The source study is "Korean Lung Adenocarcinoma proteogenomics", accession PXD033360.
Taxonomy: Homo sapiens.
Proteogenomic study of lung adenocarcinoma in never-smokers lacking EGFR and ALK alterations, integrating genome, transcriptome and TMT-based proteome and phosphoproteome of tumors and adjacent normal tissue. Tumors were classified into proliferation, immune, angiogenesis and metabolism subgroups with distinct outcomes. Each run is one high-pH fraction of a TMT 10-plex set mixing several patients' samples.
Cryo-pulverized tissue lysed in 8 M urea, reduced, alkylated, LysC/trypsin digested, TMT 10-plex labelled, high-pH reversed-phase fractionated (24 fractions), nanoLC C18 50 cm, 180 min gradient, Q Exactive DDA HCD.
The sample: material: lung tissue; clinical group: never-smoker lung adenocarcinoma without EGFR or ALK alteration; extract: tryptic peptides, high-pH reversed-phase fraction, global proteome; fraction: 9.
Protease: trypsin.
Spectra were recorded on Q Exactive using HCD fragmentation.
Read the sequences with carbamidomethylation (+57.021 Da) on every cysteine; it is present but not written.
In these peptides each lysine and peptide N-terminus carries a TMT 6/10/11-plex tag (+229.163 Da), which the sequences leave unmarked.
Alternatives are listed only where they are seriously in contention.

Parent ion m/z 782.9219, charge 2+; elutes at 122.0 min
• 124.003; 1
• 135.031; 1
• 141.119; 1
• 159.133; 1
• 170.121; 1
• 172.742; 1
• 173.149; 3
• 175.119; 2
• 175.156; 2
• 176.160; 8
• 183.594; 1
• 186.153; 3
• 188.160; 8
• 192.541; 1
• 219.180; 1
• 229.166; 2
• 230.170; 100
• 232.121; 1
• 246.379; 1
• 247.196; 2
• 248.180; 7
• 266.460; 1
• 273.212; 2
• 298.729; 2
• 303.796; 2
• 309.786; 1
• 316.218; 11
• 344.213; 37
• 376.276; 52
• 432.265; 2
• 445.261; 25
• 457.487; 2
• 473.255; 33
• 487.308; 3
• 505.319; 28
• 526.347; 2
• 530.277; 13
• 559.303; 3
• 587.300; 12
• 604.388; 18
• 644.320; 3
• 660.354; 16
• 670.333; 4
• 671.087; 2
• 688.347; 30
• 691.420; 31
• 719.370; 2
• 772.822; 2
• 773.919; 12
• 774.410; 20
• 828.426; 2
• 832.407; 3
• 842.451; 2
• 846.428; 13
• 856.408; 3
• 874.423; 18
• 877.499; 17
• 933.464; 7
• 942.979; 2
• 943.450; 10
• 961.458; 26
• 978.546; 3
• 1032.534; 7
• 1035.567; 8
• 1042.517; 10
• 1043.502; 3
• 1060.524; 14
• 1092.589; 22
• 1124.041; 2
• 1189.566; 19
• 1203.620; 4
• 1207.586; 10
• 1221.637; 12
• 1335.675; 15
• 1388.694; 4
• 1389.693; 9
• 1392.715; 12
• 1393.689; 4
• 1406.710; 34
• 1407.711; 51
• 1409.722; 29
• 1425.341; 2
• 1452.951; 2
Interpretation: NEGGTWSVEK (0.99)
Mods: only the fixed ones
Calculated mass: 1563.8299 Da
Error: -0.4 ppm
Explained intensity: 71%
Backbone bonds with an ion: 9 of 9
Protein's organism: Homo sapiens
Peak annotations: 230.170 intact tag | 316.218 a1 | 344.213 b1 | 376.276 y1 | 445.261 a2 | 473.255 b2 | 487.308 y2-H2O | 505.319 y2 | 530.277 b3 | 559.303 a4 | 587.300 b4 | 604.388 y3 | 660.354 a5 | 670.333 b5-H2O | 688.347 b5 | 691.420 y4 | 773.919 parent-H2O²⁺ | 774.410 parent-NH3²⁺ | 846.428 a6 | 856.408 b6-H2O | 874.423 b6 | 877.499 y5 | 933.464 a7 | 943.450 b7-H2O | 961.458 b7 | 978.546 y6 | 1032.534 a8 | 1035.567 y7 | 1042.517 b8-H2O | 1043.502 b8-NH3 | 1060.524 b8 | 1092.589 y8 | 1189.566 b9 | 1203.620 y9-H2O | 1221.637 y9